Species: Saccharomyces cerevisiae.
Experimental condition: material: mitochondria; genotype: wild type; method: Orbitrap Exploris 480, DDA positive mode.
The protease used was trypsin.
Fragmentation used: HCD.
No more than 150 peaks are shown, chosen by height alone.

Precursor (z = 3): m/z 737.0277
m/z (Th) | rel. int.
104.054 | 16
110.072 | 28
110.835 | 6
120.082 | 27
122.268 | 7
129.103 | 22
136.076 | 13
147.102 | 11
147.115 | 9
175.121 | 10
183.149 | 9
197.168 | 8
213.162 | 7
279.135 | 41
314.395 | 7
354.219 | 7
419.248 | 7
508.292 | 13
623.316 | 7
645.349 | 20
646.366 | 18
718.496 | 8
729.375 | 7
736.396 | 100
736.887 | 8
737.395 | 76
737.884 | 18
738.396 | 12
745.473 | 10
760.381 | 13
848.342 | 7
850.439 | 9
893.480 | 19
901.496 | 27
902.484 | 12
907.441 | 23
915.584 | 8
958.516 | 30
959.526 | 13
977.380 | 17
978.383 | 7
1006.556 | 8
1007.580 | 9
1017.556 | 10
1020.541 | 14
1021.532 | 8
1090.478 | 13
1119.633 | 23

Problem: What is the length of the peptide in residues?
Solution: A total of 18 residues.

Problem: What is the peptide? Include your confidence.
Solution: DNGYHNFEIVLFDHGLYR 90%

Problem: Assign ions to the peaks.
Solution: 110.072 is imm(H); 120.082 is imm(F); 136.076 is imm(Y); 175.121 is y1; 508.292 is y4; 645.349 is y5; 760.381 is y6; 848.342 is b7; 907.441 is y7; 977.380 is b8; 978.383 is b8 13C; 1020.541 is y8; 1090.478 is b9

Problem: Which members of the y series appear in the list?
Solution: y1, y4, y5, y6, y7 and y8.

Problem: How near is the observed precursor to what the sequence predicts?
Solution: The mass error is +10.1 ppm, as the calculated m/z is 737.0202.